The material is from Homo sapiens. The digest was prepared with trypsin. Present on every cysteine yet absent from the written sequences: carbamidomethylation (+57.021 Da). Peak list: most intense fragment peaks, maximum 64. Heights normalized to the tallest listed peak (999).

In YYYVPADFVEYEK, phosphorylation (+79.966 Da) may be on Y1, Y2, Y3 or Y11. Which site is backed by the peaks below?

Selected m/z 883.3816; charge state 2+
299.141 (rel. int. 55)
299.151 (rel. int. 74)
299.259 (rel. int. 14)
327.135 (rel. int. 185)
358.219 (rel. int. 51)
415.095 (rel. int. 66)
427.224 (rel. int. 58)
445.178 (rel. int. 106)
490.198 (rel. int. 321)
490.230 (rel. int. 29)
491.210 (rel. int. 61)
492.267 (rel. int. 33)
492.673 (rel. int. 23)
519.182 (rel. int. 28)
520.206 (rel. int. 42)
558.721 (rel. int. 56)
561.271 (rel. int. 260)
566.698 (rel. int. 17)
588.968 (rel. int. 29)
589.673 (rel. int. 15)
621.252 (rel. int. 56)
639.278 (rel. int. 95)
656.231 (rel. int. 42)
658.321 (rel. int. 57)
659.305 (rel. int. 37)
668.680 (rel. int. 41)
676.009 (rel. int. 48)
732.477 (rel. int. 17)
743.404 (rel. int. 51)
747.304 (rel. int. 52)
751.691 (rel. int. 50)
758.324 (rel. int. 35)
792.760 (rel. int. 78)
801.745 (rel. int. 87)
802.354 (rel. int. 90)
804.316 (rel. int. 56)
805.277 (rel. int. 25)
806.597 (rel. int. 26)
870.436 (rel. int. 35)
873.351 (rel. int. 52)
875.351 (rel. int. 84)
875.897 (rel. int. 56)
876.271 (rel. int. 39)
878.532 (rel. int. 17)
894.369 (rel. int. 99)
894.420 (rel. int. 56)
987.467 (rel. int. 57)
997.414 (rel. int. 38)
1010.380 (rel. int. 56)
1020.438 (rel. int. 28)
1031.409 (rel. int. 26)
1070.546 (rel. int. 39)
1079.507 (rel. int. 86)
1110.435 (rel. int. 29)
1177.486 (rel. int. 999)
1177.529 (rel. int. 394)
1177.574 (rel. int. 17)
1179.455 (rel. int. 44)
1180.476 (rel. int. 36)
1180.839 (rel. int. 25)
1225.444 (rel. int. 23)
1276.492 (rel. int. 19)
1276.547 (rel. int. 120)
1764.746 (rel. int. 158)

Modified at Y11: YYYVPADFVEY(ph)EK. Y11, not Y3, is consistent with b3 at 490.198, y9 at 1177.486 and y10 at 1276.547. The site that agrees with b2 at 327.135, b3 at 490.198 and y9 at 1177.486 is Y11 and not Y2. Take b2 at 327.135, b3 at 490.198 and y9 at 1177.486: this evidence fits Y11 and not Y1.

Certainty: 99%
Matched peaks: 299.141 = a2, 327.135 = b2, 490.198 = b3, 519.182 = y3, 659.305 = int PADFVE, 747.304 = y5, 894.369 = y6, 1177.486 = y9, 1276.547 = y10